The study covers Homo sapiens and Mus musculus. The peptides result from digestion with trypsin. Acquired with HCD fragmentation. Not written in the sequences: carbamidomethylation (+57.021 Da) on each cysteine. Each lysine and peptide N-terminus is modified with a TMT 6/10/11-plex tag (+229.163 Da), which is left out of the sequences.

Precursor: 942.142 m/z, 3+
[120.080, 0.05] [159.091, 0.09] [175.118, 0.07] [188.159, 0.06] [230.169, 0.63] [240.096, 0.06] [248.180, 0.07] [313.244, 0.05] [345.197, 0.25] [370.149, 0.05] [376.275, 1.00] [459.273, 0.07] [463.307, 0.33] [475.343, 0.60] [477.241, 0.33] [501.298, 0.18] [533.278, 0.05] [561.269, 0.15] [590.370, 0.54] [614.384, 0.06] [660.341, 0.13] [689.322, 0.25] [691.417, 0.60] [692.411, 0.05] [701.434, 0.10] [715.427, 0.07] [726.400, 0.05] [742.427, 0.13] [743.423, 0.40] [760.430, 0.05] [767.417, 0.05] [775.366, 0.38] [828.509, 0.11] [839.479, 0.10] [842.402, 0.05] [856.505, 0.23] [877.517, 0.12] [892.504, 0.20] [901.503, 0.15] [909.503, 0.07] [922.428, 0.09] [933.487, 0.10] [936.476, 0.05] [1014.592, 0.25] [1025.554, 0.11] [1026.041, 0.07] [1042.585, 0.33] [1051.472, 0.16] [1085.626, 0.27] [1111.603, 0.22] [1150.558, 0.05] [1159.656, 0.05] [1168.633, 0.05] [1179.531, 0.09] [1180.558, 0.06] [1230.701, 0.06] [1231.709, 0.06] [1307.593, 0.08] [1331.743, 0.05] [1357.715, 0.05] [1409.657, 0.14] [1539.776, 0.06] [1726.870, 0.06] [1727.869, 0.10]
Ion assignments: y1 (175.118), y4 (477.241), y6 (689.322), y8 (1159.656), y9 (1230.701), y10 (1331.743), b1 (345.197), b3 (561.269), b4 (660.341), b5 (775.366), b6 (922.428), b7 (1051.472), b8 (1179.531), b9 (1307.593), a3 (533.278), precursor-17(3+) (936.476), immonium F (120.080), immonium W (159.091), intact tag (230.169), y9 13C (1231.709)
Peptide call: DSEVDFEQQWTALKPDTNSR
How sure: high
Molecular formula: C117[13C]8H192N30[15N]2O42; Theoretical neutral mass: 2823.4081 Da; Explained intensity: 29%; Bonds covered: 14 of 19; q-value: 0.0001; Measured neutral mass: 2823.404 Da; Stretches of unproven order: S2-E3, L13-K14, P15-D16, T17-S19